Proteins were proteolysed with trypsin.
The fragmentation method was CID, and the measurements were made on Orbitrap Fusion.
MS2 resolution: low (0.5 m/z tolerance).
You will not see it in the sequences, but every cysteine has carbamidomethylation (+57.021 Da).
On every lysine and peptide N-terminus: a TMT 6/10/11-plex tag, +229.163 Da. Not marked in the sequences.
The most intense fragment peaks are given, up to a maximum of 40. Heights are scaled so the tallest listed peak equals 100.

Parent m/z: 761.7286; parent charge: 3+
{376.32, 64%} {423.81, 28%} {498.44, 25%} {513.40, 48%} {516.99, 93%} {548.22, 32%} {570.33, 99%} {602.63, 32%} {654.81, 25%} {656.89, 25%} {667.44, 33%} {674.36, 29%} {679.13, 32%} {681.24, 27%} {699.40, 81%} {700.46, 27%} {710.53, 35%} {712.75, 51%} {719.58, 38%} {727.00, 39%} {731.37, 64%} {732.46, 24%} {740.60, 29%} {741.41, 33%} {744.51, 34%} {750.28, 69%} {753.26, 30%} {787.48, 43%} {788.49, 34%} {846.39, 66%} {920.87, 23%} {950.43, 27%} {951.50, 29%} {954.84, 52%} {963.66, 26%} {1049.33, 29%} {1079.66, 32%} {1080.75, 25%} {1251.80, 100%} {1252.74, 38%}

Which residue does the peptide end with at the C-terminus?
It is lysine (K).

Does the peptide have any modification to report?
No.

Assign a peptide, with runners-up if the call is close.
#1 TITEIYEGDWFEGHK, 99%

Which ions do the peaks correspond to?
376.32	y1
423.81	y5^2+
513.40	y2
516.99	y6^2+
570.33	y3
602.63	y8^2+
667.44	y9^2+
674.36	b4
699.40	y4
700.46	y4 M+1
710.53	b10-H2O^2+
719.58	b10^2+
787.48	b5
846.39	y5
920.87	y13^2+
950.43	b6
954.84	b14^2+
1079.66	b7
1080.75	b7 M+1
1251.80	b9
1252.74	b9 M+1

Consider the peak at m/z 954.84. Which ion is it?
The peak at m/z 954.84 is assigned to b14^2+, which represents the first 14 residues (TITEIYEGDWFEGH), charge 2+.